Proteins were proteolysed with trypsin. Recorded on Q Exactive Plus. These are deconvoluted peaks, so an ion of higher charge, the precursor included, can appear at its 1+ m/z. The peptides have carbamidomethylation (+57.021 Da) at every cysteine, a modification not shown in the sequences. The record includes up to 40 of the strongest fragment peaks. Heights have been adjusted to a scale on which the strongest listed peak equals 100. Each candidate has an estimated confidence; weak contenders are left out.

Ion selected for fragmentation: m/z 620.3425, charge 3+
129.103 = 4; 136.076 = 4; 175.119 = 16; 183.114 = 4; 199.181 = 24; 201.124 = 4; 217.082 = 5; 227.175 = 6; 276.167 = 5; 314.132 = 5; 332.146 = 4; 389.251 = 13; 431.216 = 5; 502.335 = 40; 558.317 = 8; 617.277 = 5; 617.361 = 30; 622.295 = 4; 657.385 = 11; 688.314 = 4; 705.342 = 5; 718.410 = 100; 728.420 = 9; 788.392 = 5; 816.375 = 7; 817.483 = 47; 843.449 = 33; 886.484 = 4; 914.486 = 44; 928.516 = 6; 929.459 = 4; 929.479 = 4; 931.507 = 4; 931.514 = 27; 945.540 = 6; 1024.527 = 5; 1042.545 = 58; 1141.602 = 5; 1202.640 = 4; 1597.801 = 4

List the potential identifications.
LIGHHVADAQVTDILTR (confidence 99%)

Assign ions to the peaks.
y1	175.119
y2	276.167
y3	389.251
y4	502.335
y5	617.361
y6	718.410
y7	817.483
y8	945.540
y11	1202.640
b2	227.175
b5	558.317
b6	657.385
b7	728.420
b8	843.449
b9	914.486
b10	1042.545
y8-NH3	928.516
b10-H2O	1024.527
a2	199.181
a9	886.484
int. VT-H2O	183.114
int. VT	201.124
int. TD	217.082
int. GHH	332.146
int. GHHV	431.216

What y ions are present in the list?
y1, y2, y3, y4, y5, y6, y7, y8 and y11.

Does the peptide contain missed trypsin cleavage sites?
There are none.

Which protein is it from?
Phenylalanine--tRNA ligase beta subunit (pheT, A0A330GK28), residues 416 to 432.